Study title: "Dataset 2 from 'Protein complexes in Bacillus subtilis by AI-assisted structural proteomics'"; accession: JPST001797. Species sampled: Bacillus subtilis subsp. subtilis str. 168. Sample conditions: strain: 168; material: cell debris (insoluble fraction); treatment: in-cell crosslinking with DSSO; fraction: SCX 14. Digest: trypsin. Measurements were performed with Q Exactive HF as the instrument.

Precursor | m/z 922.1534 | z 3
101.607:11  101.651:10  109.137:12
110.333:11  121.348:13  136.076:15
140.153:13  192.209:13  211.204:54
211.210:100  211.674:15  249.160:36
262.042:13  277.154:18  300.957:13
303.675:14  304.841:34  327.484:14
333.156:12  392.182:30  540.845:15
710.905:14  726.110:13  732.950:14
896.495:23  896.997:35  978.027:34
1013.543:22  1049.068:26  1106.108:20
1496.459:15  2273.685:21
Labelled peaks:
896.495	y17 2+
978.027	y18 2+
1013.543	y19 2+
1049.068	y20 2+
277.154	b2
392.182	b3
249.160	a2
136.076	Imm-Y
896.997	y17 2+ isotope
Possible peptides:
1. YIDYLAAYGPIITGHAHPHITEAIK [90%]
Theoretical neutral mass: 2763.4384 Da
Error: -0.0 ppm
Matched intensity: 34%
Bonds covered: 6 of 24
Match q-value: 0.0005
Protein: Glutamate-1-semialdehyde 2,1-aminomutase 2 (gsaB, P71084)
Residues: 54-78
Taxon: Bacillus subtilis
Observed mass: 2763.438 Da